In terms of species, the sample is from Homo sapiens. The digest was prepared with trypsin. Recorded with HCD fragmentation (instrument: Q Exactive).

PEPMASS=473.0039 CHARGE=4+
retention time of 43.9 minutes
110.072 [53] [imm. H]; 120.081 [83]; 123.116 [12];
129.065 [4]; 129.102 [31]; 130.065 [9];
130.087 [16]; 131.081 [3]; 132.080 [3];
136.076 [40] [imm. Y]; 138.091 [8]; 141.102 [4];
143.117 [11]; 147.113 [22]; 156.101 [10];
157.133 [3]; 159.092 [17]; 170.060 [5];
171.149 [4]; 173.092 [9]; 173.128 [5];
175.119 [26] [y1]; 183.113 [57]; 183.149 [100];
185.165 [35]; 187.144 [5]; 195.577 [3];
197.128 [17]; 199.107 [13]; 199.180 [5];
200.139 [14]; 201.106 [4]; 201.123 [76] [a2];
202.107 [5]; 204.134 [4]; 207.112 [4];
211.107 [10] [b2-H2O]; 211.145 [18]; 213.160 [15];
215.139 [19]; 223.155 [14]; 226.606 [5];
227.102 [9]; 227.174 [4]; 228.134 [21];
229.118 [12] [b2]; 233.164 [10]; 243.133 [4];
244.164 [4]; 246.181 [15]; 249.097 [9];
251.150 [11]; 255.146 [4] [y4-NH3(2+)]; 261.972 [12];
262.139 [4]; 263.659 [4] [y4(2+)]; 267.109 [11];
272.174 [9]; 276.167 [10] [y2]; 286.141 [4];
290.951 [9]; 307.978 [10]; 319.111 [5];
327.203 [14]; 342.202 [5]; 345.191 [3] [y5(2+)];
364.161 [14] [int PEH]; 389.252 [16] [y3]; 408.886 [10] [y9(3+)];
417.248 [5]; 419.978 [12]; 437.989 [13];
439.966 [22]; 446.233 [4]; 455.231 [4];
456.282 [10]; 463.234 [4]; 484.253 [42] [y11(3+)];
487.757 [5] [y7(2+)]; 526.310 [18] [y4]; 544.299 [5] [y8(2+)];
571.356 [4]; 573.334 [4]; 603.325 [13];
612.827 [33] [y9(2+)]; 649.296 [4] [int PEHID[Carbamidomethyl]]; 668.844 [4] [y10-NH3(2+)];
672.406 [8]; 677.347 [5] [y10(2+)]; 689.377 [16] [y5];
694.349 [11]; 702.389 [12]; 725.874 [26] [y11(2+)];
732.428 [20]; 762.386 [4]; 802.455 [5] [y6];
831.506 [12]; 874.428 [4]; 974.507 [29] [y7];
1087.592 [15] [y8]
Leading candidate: EVPIPEHID[Carbamidomethyl]IYHLTR
Confidence: 90%
Competing matches: -
PTMs: carbamidomethylation on D9 | Molecular formula: C86H133N23O25 | Theoretical neutral mass: 1887.9843 Da | Mass error: +1.2 ppm | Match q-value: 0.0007 | Taxon: Homo sapiens | Residues the ladder does not order: E1-V2, P3-I4